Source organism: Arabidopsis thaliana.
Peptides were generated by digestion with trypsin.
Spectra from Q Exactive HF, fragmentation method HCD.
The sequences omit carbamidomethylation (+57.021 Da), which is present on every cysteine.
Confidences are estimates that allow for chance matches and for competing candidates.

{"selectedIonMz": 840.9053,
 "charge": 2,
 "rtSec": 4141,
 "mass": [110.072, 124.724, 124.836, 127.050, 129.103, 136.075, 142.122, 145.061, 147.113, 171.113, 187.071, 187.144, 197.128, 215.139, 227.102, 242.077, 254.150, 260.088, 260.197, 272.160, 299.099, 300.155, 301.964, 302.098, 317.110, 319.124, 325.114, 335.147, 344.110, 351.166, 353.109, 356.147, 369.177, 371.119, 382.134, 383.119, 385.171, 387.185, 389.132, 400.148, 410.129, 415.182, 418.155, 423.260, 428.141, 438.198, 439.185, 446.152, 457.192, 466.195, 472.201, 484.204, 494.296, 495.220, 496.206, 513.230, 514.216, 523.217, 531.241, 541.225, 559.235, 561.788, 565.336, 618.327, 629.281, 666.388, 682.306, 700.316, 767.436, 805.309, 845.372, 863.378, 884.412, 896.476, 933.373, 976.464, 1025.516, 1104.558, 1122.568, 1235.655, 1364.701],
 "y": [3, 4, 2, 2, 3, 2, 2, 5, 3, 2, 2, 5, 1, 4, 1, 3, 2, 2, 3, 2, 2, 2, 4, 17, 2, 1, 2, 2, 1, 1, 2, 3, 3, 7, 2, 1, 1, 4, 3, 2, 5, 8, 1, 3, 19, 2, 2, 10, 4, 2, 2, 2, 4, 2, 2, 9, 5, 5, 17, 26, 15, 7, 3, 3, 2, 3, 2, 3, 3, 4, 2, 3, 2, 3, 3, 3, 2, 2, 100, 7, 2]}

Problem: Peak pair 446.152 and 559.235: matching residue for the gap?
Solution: A difference of 113.083 is observed; it matches leucine or isoleucine (L/I), residue mass 113.084.

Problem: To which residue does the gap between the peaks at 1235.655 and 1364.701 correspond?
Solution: Here the gap is 129.046, a match for glutamate (E) with its residue mass of 129.043.

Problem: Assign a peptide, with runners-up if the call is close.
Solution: GSN(deam)GEIPEETTAAYLK
Estimated confidence: confident, 99%
Alternatives: none close

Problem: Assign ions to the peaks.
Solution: [(147.11, "y1"), (260.20, "y2"), (423.26, "y3"), (494.30, "y4"), (565.34, "y5"), (666.39, "y6"), (767.44, "y7"), (896.48, "y8"), (1025.52, "y9"), (1122.57, "y10"), (561.79, "y10²⁺"), (1235.66, "y11"), (618.33, "y11²⁺"), (1364.70, "y12"), (145.06, "b2"), (260.09, "b3"), (317.11, "b4"), (446.15, "b5"), (559.24, "b6"), (129.10, "y1-H2O"), (1104.56, "y10-H2O"), (127.05, "b2-H2O"), (242.08, "b3-H2O"), (299.10, "b4-H2O"), (428.14, "b5-H2O"), (541.23, "b6-H2O"), (418.16, "a5"), (531.24, "a6"), (187.07, "int GE"), (227.10, "int PE"), (300.16, "int GEI"), (302.10, "int N(deam)GE"), (356.15, "int PEE"), (389.13, "int SN(deam)GE"), (415.18, "int N(deam)GEI"), (457.19, "int PEET"), (629.28, "int PEETTA"), (136.08, "imm. Y")]

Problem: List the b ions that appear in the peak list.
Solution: b2, b3, b4, b5 and b6.

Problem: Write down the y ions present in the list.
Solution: y1, y2, y3, y4, y5, y6, y7, y8, y9, y10, y11 and y12.

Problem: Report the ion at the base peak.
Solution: That's y10 at m/z 1122.568, in other words the last 10 residues (PEETTAAYLK), charge 1+.

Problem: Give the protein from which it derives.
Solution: Glycerophosphodiester phosphodiesterase GDPD5 (GDPD5, Q9C907), residues 51 to 66.